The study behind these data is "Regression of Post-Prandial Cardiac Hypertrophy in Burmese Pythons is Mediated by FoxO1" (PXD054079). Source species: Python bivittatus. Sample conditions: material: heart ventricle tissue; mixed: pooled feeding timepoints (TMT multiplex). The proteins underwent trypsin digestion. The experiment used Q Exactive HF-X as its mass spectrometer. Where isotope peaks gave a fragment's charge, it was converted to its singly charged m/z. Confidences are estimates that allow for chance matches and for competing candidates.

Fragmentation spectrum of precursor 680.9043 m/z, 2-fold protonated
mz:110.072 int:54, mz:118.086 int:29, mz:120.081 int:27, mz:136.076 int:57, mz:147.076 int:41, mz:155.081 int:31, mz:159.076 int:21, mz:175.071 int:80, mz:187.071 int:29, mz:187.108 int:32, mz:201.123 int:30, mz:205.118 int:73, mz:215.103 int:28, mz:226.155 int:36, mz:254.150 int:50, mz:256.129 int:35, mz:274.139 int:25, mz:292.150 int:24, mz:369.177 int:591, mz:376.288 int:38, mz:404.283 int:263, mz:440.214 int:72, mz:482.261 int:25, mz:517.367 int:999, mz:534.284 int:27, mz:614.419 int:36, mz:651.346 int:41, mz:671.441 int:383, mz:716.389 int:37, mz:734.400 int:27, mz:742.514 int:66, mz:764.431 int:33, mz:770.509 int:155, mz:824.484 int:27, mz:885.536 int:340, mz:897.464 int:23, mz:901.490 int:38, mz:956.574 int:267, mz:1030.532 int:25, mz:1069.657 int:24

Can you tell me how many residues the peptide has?
Its length is 11 residues.

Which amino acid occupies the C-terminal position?
Valine, V.

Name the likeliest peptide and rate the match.
1) (+304.21)-VLPGVDALSSV, probability 0.99

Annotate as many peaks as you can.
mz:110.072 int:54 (?), mz:118.086 int:29 (y(1)), mz:120.081 int:27 (?), mz:136.076 int:57 (?), mz:147.076 int:41 (int. SS-CO), mz:155.081 int:31 (int. PG), mz:159.076 int:21 (int. DA-CO), mz:175.071 int:80 (int. SS), mz:187.071 int:29 (int. DA), mz:187.108 int:32 (y(2)-H2O), mz:201.123 int:30 (int. LS), mz:205.118 int:73 (y(2)), mz:215.103 int:28 (int. VD), mz:226.155 int:36 (?), mz:254.150 int:50 (int. PGV), mz:256.129 int:35 (?), mz:274.139 int:25 (y(3)-H2O), mz:292.150 int:24 (y(3)), mz:369.177 int:591 (int. PGVD), mz:376.288 int:38 (a(1)), mz:404.283 int:263 (b(1)), mz:440.214 int:72 (int. PGVDA), mz:482.261 int:25 (?), mz:517.367 int:999 (b(2)), mz:534.284 int:27 (?), mz:614.419 int:36 (b(3)), mz:651.346 int:41 (?), mz:671.441 int:383 (b(4)), mz:716.389 int:37 (?), mz:734.400 int:27 (?), mz:742.514 int:66 (a(5)), mz:764.431 int:33 (?), mz:770.509 int:155 (b(5)), mz:824.484 int:27 (?), mz:885.536 int:340 (b(6)), mz:897.464 int:23 (?), mz:901.490 int:38 (?), mz:956.574 int:267 (b(7)), mz:1030.532 int:25 (?), mz:1069.657 int:24 (b(8))

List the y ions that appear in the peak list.
y1, y2 and y3.

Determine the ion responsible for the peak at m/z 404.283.
The signal at m/z 404.283 corresponds to b(1), namely the first residue (V), charge 1+.